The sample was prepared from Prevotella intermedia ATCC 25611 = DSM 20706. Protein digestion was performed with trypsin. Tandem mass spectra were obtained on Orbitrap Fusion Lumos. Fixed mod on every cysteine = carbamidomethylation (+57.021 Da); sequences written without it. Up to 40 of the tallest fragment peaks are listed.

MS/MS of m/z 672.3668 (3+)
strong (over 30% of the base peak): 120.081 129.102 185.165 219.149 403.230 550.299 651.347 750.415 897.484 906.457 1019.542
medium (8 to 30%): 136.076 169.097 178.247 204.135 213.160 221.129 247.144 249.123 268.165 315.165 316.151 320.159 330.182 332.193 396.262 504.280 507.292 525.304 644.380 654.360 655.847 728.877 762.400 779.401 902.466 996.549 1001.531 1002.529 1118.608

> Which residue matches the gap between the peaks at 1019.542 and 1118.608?
Observed difference: 99.066. Matching residue: valine (V). Residue mass: 99.068.

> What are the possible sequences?
* VKEFTVSDLVFVTFAQGK (confident)

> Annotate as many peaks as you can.
204.135: y2
332.193: y3
403.230: y4
550.299: y5
651.347: y6
750.415: y7
897.484: y8
996.549: y9
504.280: b4
906.457: b8
1019.542: b9
1118.608: b10
129.102: y1-H2O
315.165: y3-NH3
1001.531: b9-H2O
185.165: int. LV-CO
213.160: int. LV
219.149: int. VF-CO
221.129: int. FT-CO
247.144: int. VF
249.123: int. FT
316.151: int. SDL
320.159: int. TFA
120.081: imm F
1002.529: b9-H2O isotope